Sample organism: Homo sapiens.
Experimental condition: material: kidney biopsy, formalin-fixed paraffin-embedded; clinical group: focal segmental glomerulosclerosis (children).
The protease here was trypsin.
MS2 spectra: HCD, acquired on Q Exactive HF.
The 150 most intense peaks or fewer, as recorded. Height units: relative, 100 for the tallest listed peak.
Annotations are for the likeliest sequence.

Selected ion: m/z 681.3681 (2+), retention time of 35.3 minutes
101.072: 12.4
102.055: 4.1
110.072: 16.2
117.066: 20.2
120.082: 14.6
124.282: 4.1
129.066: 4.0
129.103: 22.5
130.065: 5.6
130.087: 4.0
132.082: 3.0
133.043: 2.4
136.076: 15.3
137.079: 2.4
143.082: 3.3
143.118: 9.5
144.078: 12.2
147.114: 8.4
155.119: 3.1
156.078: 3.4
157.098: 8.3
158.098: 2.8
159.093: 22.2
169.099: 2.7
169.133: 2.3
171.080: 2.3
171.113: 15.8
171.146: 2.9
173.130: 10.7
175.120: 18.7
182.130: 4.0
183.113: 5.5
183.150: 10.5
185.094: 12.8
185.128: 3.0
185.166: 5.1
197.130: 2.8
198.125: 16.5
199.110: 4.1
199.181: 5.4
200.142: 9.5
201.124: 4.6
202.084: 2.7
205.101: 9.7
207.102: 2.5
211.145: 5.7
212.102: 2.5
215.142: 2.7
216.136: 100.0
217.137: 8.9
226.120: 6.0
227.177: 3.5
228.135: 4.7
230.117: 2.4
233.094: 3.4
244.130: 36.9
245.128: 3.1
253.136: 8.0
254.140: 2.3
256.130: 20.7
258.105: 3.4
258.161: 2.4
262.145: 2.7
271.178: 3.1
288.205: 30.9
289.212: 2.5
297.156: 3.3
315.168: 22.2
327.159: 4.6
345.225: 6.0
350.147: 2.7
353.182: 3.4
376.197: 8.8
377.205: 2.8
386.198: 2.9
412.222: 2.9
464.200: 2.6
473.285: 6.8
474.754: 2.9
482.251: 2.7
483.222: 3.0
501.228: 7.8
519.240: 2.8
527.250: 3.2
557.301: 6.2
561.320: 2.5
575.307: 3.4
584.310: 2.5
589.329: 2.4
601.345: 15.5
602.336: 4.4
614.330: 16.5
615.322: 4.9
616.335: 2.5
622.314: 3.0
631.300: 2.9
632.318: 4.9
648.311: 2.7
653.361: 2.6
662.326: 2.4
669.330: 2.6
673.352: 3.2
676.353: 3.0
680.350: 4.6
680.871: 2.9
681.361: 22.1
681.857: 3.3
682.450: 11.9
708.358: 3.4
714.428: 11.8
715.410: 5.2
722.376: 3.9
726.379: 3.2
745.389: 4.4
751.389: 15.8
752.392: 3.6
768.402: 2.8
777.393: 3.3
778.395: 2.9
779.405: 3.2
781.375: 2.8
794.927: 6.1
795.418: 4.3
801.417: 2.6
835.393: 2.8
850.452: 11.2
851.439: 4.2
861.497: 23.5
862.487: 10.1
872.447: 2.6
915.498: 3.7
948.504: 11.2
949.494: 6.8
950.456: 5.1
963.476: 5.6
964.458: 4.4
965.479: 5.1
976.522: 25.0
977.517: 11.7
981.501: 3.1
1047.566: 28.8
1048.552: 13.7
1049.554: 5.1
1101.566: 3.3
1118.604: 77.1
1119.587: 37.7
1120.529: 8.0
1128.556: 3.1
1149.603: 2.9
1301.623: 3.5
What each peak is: y1 +R (175.12) | y2 +I (288.21) | y3 +G (345.23) | y4 +Q (473.29) | y5 +Q (601.35) | y6 +I (714.43) | y7 +F (861.50) | y8 +D (976.52) | y9 +A (1047.57) | y10 +A (1118.60) | b2 +[+57.0215]-SV (244.13) | b3 +A (315.17) | b5 +AD (501.23) | y2-NH3 (271.18) | y10-NH3 (1101.57) | b2-H2O (226.12) | b3-H2O (297.16) | b5-H2O (483.22) | a1 (117.07) | a2 (216.14) | precursor++ (681.36) | AA internal (143.08) | VA-CO internal (143.12) | VA internal (171.11) | Imm-Q (101.07) | Imm-F (120.08) | a2 isotope (217.14) | precursor++ isotope (681.86) | y8 isotope (977.52)
Sequence: [+57.0215]-SVAADFIQQGIR
Confidence: tentative
Observed mass: 1360.722 Da